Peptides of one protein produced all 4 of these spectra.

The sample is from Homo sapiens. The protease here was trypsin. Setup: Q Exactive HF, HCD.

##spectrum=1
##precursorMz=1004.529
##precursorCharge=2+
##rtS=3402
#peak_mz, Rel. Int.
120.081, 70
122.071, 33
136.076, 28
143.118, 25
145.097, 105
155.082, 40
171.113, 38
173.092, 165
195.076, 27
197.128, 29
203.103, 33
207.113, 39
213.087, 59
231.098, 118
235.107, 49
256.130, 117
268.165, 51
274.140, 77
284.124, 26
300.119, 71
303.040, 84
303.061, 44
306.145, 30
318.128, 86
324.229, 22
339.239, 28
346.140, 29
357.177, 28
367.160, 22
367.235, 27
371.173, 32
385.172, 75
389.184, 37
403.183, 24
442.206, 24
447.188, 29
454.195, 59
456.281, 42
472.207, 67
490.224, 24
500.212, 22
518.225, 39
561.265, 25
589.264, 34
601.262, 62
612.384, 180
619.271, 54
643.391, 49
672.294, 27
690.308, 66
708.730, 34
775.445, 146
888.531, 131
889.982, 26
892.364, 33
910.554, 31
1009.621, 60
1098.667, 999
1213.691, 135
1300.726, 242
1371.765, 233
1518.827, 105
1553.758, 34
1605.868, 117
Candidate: TATESFASDPILYRPVAVA, very strong
Labelled peaks:
y5: 456.281
y6: 612.384
y7: 775.445
y8: 888.531
y10: 1098.667
y11: 1213.691
y12: 1300.726
y13: 1371.765
y14: 1518.827
y15: 1605.868
b2: 173.092
b3: 274.140
b4: 403.183
y2-H2O: 171.113
b2-H2O: 155.082
b3-H2O: 256.130
b4-H2O: 385.172
b5-H2O: 472.207
b6-H2O: 619.271
b7-H2O: 690.308
b9-H2O: 892.364
a2: 145.097
int. PV: 197.128
int. TE-CO: 203.103
int. SF-CO: 207.113
int. DP: 213.087
int. TE: 231.098
int. SF: 235.107
int. PVA: 268.165
int. SDP: 300.119
int. SFA: 306.145
int. TES: 318.128
int. PIL: 324.229
int. PVAV: 367.235
int. PILYR: 643.391
Imm-F: 120.081
Imm-Y: 136.076

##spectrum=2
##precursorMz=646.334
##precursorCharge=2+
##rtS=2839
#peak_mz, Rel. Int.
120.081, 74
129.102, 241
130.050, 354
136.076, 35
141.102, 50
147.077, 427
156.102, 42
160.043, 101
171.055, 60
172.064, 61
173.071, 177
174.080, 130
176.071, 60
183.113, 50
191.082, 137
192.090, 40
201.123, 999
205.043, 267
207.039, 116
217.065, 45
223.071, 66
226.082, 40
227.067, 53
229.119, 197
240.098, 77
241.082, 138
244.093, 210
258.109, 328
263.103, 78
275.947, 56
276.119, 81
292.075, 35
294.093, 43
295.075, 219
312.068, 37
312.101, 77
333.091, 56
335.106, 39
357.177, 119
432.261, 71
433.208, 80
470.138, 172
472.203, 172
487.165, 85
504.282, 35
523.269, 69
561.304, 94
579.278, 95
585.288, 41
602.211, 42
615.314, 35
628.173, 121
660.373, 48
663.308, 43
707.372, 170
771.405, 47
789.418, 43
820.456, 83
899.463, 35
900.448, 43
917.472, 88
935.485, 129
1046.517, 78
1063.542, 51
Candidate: DIQDLKFGVEQ, very strong
Labelled peaks:
y1: 147.077
y2: 276.119
y5: 579.278
y6: 707.372
y7: 820.456
y8: 935.485
y9: 1063.542
b2: 229.119
b3: 357.177
b4: 472.203
b5: 585.288
b8: 917.472
y1-NH3: 130.050
y2-H2O: 258.109
y9-NH3: 1046.517
y9-H2O++: 523.269
b8-H2O: 899.463
b8-NH3: 900.448
a2: 201.123
int. QD: 244.093
int. KFGV: 432.261
int. FGVE: 433.208
int. DLKF: 504.282
Imm-F: 120.081

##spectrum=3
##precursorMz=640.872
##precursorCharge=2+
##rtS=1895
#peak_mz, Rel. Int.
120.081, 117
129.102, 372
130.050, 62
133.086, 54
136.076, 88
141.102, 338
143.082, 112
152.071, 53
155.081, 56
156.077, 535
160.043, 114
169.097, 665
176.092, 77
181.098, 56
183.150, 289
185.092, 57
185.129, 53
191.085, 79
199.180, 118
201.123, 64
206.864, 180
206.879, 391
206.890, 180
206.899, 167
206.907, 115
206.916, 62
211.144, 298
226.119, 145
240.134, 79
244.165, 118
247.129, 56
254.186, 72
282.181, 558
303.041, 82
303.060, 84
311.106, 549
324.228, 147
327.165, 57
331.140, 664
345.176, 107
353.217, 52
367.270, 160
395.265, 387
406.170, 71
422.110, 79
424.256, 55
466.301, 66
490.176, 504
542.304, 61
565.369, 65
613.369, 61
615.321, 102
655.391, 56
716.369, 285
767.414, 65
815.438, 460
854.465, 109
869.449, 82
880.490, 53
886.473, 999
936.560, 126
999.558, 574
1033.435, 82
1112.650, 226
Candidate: APIIAVTRNPQT, very strong
Labelled peaks:
y3: 345.176
y5: 615.321
y6: 716.369
y7: 815.438
y8: 886.473
y9: 999.558
y10: 1112.650
b2: 169.097
b3: 282.181
b4: 395.265
b5: 466.301
b6: 565.369
b9: 936.560
y3-H2O: 327.165
y8-NH3: 869.449
a2: 141.102
a3: 254.186
a4: 367.270
int. PI-CO: 183.150
int. IA: 185.129
int. VT: 201.123
int. PI: 211.144
int. PQ: 226.119
int. PII: 324.228

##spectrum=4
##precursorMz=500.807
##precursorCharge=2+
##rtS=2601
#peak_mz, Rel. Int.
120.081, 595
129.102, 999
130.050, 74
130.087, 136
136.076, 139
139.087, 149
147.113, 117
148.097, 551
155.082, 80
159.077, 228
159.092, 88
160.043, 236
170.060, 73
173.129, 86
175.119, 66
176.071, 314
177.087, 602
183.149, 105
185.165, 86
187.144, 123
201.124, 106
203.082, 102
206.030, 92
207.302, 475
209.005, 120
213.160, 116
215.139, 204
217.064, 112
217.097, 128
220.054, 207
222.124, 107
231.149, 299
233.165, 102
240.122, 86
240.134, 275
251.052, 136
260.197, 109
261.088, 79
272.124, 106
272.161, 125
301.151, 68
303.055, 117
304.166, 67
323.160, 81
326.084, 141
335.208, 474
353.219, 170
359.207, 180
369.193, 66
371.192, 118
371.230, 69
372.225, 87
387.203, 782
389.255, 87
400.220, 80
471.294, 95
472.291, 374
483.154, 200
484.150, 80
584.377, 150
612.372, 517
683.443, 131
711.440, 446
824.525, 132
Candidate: KGDVVIVLTG, very strong
Labelled peaks:
y2: 177.087
b3: 301.151
b4: 400.220
b6: 612.372
b7: 711.440
b8: 824.525
y2-H2O: 159.077
y3-H2O: 272.161
y4-H2O: 371.230
a4: 372.225
a6: 584.377
a7: 683.443

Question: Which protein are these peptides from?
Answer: Pyruvate kinase PKM (PKM, P14618).

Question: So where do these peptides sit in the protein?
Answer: TATESFASDPILYRPVAVA (93-111), DIQDLKFGVEQ (225-235), APIIAVTRNPQT (448-459), KGDVVIVLTG (505-514).

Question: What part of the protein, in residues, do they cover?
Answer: 10% coverage, from 52 of 531 residues.